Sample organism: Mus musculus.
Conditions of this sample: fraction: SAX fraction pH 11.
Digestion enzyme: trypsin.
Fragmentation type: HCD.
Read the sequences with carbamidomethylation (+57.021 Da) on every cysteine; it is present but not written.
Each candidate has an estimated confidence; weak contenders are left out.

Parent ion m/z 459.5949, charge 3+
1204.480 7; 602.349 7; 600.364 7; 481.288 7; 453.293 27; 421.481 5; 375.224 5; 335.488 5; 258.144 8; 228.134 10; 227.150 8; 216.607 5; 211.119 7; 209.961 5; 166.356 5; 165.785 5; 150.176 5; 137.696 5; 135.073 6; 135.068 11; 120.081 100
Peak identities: {"375.224": "y(3) +VEK", "602.349": "y(5) +IN", "481.288": "b(5)", "258.144": "y(2)-H2O", "211.119": "b(2)-NH3", "453.293": "a(5)", "228.134": "int IN", "120.081": "imm F"}
Leading candidate: ARGPVFFINVEK
Conf.: highly likely, 90%
Next best: none found
PTMs: none
Elemental formula: C65H101N17O16
Precursor error: +1.2 ppm
Matched intensity: 68%
Bonds covered: 3 of 11
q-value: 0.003
Taxon: Mus musculus
Precursor neutral mass: 1375.763 Da
Order taken from the database: A1-V5, I8-N9, V10-K12